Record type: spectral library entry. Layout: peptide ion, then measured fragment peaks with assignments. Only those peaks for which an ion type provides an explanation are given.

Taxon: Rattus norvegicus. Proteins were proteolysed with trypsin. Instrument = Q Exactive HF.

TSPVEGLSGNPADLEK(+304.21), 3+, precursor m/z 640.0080
    141.102(125) internal PA-CO
    161.092(129) a2+
    169.097(108) internal PA
    169.134(260) internal PV-CO
    189.087(100) b2+
    197.128(146) internal PV
    201.123(166) internal LS
    229.118(42) internal VE
    259.104(95) internal SGN
    268.129(83) b3-H2O+
    284.125(664) internal PAD
    300.157(38) internal EGL
    305.215(81) cleaved tag
    326.171(197) internal PVE
    383.193(141) internal PVEG
    385.209(48) b4+
    397.205(47) internal PADL
    451.320(999) y1+
    496.244(42) b5-H2O+
    496.277(110) internal PVEGL
    553.261(36) b6-H2O+
    562.352(220) y2-H2O+
    571.271(37) b6+
    580.363(976) y2+
    583.308(95) internal PVEGLS
    666.346(88) b7-H2O+
    684.356(98) b7+
    693.447(414) y3+
    790.462(83) y4-H2O+
    808.474(715) y4+
    810.399(41) b9-H2O+
    879.511(132) y5+
    924.448(54) b10-H2O+
    925.430(62) b10-NH3+
    942.452(137) b10+
    958.553(71) y6-H2O+
    976.564(290) y6+
Match probability: 0.99